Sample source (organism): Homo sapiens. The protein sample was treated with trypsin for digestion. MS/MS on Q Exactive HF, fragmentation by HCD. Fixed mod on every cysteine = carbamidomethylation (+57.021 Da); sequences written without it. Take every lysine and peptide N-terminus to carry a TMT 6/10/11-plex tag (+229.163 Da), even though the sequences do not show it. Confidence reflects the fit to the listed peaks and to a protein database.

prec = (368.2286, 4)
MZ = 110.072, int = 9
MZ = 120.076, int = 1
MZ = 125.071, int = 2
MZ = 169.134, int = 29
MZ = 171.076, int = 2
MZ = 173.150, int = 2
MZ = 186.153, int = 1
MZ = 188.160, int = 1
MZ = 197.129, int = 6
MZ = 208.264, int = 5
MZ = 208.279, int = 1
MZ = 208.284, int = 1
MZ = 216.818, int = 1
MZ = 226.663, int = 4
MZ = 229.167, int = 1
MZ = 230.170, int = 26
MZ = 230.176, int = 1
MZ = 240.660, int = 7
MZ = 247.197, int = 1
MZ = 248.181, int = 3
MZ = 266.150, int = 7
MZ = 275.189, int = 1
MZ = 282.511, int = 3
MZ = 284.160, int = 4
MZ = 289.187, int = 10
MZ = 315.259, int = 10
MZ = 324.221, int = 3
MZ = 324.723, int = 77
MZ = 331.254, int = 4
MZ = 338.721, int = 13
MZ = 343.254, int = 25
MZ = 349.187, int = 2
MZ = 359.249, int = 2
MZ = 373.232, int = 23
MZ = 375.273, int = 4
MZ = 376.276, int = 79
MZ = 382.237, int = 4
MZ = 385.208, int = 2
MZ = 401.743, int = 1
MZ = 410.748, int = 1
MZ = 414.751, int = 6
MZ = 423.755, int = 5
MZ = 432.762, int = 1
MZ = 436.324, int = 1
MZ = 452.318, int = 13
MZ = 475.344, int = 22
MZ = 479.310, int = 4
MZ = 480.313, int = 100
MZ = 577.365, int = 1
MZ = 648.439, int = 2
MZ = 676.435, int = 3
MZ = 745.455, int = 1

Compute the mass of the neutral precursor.
Applying (m/z − 1.00728) × 4 yields 1468.885 Da.

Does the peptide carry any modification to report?
Modifications to report: none.

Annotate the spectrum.
110.072: imm(H), 169.134: PV-CO internal, 197.129: PV internal, 230.170: intact tag, 240.660: b2^2, 266.150: PVS-H2O internal, 284.160: PVS internal, 289.187: b3^2, 315.259: a1, 338.721: b4^2, 343.254: b1, 359.249: y1-NH3, 373.232: b5-H2O^2, 376.276: y1, 382.237: b5^2, 385.208: PVST internal, 423.755: b6-H2O^2, 432.762: b6^2, 452.318: a2, 475.344: y2, 480.313: b2, 577.365: b3, 648.439: a4, 676.435: b4, 745.455: b5-H2O

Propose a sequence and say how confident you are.
1) IHPVSTMVK: high, 99%

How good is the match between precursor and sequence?
Calculated m/z: 368.2283; error: +0.8 ppm.